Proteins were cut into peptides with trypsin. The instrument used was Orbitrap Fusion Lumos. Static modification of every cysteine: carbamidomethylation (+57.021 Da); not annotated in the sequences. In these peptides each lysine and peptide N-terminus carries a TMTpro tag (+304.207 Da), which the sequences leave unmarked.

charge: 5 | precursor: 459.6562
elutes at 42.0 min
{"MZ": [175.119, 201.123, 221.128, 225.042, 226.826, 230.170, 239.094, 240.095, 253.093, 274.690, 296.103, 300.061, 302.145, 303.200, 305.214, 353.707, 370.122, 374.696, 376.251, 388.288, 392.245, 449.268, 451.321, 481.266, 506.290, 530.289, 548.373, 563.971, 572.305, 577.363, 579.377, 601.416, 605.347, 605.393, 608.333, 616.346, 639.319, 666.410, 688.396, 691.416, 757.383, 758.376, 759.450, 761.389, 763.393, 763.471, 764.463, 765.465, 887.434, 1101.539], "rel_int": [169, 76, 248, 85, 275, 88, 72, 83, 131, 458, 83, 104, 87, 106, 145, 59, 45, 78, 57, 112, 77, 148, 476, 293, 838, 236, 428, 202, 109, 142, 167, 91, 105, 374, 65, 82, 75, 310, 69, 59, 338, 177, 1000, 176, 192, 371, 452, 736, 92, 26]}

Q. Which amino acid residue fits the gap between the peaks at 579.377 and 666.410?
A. Taking the difference yields 87.033, in agreement with serine (S), residue mass 87.032.

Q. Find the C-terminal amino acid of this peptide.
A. Lysine (K)

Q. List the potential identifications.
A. SGGVTFAARPQDHSQK
Probability correct: 0.99

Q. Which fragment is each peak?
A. 305.21: intact tag, 392.25: b1, 449.27: b2, 451.32: y1, 481.27: y10+++, 506.29: b3, 530.29: y11+++, 563.97: y12+++, 572.31: y7++, 579.38: y2, 616.35: b10-NH3++, 666.41: y3, 688.40: b5-H2O